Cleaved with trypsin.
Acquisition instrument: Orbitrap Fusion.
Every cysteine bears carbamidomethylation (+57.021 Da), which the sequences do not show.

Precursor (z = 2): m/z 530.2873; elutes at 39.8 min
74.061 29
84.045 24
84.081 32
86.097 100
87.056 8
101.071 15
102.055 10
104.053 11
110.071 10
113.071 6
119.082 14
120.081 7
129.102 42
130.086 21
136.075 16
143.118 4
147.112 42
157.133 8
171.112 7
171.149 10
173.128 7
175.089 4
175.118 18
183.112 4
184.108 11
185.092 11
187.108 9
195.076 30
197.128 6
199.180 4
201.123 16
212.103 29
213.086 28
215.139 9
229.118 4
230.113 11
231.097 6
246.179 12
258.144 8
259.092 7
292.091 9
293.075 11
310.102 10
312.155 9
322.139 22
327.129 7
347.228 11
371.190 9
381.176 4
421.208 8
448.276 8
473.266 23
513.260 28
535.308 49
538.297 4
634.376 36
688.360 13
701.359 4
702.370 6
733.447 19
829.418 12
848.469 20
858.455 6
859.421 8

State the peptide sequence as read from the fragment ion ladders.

Taking the precursor at m/z 530.2873 with its charge of 2+, we get a neutral mass of 1058.560 Da.

For the y series, read from the C-terminus and start from water plus a proton (19.018):
y1 147.112: +128.094 = K
y2 246.179: +99.067 = V
y3 347.228: +101.049 = T
y4 448.276: +101.048 = T
y5 535.308: +87.032 = S
y6 634.376: +99.068 = V
y7 733.447: +99.071 = V
y8 848.469: +115.022 = D
Last y -> MH+ (whole peptide): 211.10 = a gap, perhaps N + P

From a start of one proton (1.007), the b ions read from the N-terminal end:
b2 212.103: +211.096 = a gap, perhaps N + P
b3 327.129: +115.026 = D

Sequence with mass gaps: [gap 211.096]DVVSTTVK.

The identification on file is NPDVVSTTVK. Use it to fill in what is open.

The gap of 211.096 is NP, calculated 211.096.
Its calculated mass is 1058.561 Da, and the precursor gives 1058.560.

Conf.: 99%
Ions assigned: imm(T) 74.06 | imm(K-NH3) 84.08 | a1 87.06 | y1-H2O 129.10 | y1-NH3 130.09 | y1 147.11 | a2 184.11 | b2-NH3 195.08 | b2 212.10 | y2 246.18 | b3-NH3 310.10 | internal-PDV 312.16 | b3 327.13 | y3 347.23 | y4 448.28 | y9(2+) 473.27 | y5 535.31 | y6 634.38 | y7 733.45 | y8 848.47